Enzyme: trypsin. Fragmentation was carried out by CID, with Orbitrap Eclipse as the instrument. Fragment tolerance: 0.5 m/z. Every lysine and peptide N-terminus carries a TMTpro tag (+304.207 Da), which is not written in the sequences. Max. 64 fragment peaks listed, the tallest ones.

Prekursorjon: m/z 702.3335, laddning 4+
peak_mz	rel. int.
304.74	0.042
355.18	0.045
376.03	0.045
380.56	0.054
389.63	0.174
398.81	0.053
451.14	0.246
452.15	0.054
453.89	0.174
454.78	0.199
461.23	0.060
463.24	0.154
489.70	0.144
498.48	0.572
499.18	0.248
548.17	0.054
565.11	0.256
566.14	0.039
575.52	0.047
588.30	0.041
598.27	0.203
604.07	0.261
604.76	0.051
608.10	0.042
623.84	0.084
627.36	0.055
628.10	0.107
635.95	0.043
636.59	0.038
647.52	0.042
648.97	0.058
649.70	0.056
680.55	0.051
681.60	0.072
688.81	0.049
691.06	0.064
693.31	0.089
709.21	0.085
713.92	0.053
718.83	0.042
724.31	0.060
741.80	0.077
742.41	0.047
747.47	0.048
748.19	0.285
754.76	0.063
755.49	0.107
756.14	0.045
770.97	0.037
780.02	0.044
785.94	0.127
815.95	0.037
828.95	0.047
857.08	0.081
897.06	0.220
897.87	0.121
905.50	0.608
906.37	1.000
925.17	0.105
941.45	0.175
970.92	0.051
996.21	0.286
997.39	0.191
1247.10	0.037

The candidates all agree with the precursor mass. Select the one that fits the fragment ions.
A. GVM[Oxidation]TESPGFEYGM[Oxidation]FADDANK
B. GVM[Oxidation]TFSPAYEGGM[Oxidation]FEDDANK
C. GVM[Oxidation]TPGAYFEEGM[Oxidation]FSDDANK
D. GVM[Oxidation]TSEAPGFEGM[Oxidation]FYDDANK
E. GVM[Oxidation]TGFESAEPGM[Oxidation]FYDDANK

Which one? D, GVM[Oxidation]TSEAPGFEGM[Oxidation]FYDDANK. Matched b and y ions stand at 9 for A, 8 for B, 9 for C, 16 for D and 9 for E.

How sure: very strong, 99%
Identified fragments:
906.37 y13 2+
498.48 b7 2+
996.21 b7
565.11 y2
451.14 y1
997.39 b7 13C
941.45 y14 2+
463.24 b6 2+
755.49 y10 2+
925.17 b6
709.21 b4
857.08 y12 2+
461.23 b2
452.15 y1 13C
548.17 y2-NH3
970.92 b15 2+
376.03 y4 2+
608.10 b3
566.14 y2 13C